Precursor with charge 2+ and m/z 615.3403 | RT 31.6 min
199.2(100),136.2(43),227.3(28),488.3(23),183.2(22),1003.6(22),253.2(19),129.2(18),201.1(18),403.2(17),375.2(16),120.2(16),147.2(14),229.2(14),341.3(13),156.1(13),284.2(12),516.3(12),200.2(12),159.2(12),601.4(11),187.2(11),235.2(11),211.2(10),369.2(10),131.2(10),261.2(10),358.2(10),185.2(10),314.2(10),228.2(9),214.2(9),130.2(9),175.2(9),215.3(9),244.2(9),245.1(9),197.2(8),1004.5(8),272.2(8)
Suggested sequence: IISAEDILNNK
Probability: 0.99
Formula: C53H92N14O19; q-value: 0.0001; Protein's organism: Apis mellifera
Labelled peaks:
ion	m/z
y_1-H2O	129.2
y_1	147.2
a_2	199.2
b_2	227.3
y_2-NH3	244.2
y_2	261.2
b_3	314.2
y_3-NH3	358.2
y_3	375.2
y_4	488.3
y_5	601.4
y_9	1003.6
y_9 iso1	1004.5

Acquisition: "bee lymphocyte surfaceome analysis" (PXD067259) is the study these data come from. In terms of species, the sample is from Apis mellifera. Sample conditions: material: hemocytes; extract: cell-surface tryptic shaving peptides. The proteins were cleaved with trypsin. Run on Orbitrap Exploris 240, fragmented with HCD. Expect fragment mass errors of up to 0.5 m/z.